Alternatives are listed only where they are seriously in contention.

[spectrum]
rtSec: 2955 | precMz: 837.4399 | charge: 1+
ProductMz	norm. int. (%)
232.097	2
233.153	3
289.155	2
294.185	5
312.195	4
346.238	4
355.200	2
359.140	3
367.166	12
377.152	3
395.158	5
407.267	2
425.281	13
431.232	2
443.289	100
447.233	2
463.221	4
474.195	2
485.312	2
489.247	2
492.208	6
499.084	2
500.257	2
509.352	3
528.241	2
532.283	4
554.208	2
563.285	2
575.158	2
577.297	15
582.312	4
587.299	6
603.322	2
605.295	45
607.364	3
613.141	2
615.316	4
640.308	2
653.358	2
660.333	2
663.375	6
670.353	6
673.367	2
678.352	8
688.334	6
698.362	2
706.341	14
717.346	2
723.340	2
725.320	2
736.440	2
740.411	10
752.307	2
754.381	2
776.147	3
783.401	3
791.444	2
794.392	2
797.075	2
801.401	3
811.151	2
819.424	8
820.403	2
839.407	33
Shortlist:
1. SSGYPLTI	0.75
2. GYSSPLTL	0.25
Another sequence also explains some of the peaks.
Precursor neutral mass: 836.433 Da
Ions assigned (first sequence): 233.153 -> y2, 346.238 -> y3, 443.289 -> y4, 663.375 -> y6, 232.097 -> b3, 395.158 -> b4, 492.208 -> b5, 605.295 -> b6, 706.341 -> b7, 425.281 -> y4-H2O, 377.152 -> b4-H2O, 474.195 -> b5-H2O, 587.299 -> b6-H2O, 688.334 -> b7-H2O, 367.166 -> a4, 577.297 -> a6, 678.352 -> a7, 819.424 -> precursor-H2O, 820.403 -> precursor-NH3, 294.185 -> internal-PLT-H2O, 312.195 -> internal-PLT, 431.232 -> internal-GYPL

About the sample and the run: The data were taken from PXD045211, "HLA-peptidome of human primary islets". The sample originates from Homo sapiens. The study asks how interferon-alpha changes the HLA class I peptide repertoire presented by pancreatic beta cells, relevant to type 1 diabetes. This dataset holds the validation arm: HLA-I-bound peptides eluted from untreated primary human islet preparations from two non-diabetic donors, each injected twice. The sample: material: pancreatic islets; clinical group: non-diabetic donor; treatment: none (untreated); extract: HLA class I-bound peptides (W6/32 immunoprecipitation). No protease step here; the peptides were measured undigested. Instrument for these spectra: timsTOF SCP.